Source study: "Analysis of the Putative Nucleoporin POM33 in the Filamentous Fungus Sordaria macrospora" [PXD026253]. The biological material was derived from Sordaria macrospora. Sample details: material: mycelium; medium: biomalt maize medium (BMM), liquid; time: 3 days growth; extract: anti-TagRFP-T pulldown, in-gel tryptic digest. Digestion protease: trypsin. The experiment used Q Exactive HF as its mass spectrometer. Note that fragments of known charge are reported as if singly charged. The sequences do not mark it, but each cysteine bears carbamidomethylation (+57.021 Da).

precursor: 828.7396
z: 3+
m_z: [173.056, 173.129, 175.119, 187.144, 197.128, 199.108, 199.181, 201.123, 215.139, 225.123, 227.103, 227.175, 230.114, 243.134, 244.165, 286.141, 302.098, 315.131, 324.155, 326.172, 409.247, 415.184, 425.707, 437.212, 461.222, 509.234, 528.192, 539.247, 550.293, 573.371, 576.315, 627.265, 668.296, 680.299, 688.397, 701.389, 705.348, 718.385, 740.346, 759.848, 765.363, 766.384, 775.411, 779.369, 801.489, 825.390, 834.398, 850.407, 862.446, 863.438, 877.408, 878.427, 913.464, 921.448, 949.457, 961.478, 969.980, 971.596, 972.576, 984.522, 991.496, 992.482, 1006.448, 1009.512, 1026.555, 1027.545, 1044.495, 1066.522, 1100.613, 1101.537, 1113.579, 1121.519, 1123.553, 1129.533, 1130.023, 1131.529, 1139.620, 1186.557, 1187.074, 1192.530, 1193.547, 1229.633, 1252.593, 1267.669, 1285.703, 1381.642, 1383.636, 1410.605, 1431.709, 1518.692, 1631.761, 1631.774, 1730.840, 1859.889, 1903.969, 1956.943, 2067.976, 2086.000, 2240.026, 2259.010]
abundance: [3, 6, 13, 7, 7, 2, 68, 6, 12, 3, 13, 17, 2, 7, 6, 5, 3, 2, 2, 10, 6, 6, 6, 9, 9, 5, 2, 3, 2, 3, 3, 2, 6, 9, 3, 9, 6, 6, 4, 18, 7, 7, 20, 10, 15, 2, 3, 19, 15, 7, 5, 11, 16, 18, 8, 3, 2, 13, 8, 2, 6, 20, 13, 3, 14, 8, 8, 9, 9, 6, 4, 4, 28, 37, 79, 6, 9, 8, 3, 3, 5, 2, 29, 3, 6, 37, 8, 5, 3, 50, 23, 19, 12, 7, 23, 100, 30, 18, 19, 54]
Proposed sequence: LIGDEPEVLHEEGGFSGPALFDR - 99%
Molecular formula: C111H166N28O37
Calculated mass: 2483.1969 Da
Precursor error: +0.0 ppm
Matched intensity: 54%
Annotated peaks:
1956.943 y18
199.181 a2
1518.692 y14
1381.642 y13
1129.533 y21++
2067.976 y19-H2O
1252.593 y12
1123.553 y11
775.411 y7
992.482 y9-NH3
2240.026 y21-H2O
1631.774 y15
921.448 y17-H2O++
2086.000 y19
759.848 y14++
227.175 b2
862.446 y8
175.119 y1
227.103 internal EP
1730.840 y16
326.172 internal PEV
1066.522 y10
437.212 y3
1859.889 y17
991.496 y9-H2O
718.385 y6
415.184 internal IGDE
509.234 internal LHEE
286.141 internal IGD
302.098 internal GDE
576.315 internal PEVLH
173.056 internal GD
1009.512 y9
199.108 internal EP-CO
969.980 y18-H2O++
550.293 y4